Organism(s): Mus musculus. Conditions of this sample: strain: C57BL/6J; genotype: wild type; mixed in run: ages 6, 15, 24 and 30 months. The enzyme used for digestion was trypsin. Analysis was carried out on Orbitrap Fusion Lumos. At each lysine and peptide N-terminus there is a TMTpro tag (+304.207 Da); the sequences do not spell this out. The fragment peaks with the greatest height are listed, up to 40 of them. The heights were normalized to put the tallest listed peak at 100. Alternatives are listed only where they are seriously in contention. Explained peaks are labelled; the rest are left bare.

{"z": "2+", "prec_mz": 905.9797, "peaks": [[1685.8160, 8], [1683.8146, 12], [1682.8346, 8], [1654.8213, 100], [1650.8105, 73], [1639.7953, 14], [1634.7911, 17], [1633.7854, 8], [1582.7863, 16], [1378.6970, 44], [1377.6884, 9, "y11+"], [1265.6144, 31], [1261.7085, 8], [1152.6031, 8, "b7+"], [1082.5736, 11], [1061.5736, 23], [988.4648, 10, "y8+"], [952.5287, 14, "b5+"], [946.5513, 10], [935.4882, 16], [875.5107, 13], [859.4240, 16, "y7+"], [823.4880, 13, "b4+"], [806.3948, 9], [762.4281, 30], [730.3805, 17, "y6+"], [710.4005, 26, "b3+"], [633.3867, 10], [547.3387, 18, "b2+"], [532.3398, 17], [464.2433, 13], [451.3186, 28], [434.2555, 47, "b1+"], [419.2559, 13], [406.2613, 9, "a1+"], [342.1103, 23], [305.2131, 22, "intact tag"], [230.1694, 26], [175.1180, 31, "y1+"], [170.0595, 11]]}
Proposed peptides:
1. ELYIEEALQNER 99%
Mods: only the fixed ones; Calculated mass: 1809.9433 Da; Precursor mass error: +0.8 ppm; Matched intensity: 29%; Bonds covered: 8 of 11; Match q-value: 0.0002; Protein match: Ethylmalonyl-CoA decarboxylase (Echdc1, Q9D9V3); Position in protein: 287-298; Measured neutral mass: 1809.945 Da